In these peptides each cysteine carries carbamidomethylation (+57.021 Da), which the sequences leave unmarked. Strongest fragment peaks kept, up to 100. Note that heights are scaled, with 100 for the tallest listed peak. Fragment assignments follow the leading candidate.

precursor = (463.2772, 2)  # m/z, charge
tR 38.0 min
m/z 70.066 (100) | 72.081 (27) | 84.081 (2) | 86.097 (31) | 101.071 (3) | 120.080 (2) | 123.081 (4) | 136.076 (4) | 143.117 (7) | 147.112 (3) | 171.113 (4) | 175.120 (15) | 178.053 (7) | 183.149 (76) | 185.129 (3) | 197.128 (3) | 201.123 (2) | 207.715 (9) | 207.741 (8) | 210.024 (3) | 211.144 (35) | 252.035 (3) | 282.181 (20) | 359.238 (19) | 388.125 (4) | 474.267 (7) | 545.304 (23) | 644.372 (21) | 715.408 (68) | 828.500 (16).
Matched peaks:
y1 +R: 175.12
y3 +AL: 359.24
y4 +D: 474.27
y5 +A: 545.30
y6 +V: 644.37
y7 +A: 715.41
y8 +L: 828.50
b2 +PL: 211.14
b3 +A: 282.18
a2: 183.15
internal AV-CO: 143.12
internal AV: 171.11
internal LA: 185.13
Imm-P: 70.07
Imm-V: 72.08
Imm-L/I: 86.10
Best match: PLAVADALR (confidence 99%)
Modifications: none
Elemental formula: C41H72N12O12
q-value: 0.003
Protein: Phosphoribosylformylglycinamidine synthase subunit PurL (purL, A0A9R0UED3)
Measured neutral mass: 924.540 Da
Residues the ladder does not order: A7-L8

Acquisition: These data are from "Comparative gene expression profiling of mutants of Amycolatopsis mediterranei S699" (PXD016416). The sample material stems from Amycolatopsis mediterranei S699. Sample details: material: cells. The enzyme used for digestion was trypsin. Which instrument? Q Exactive.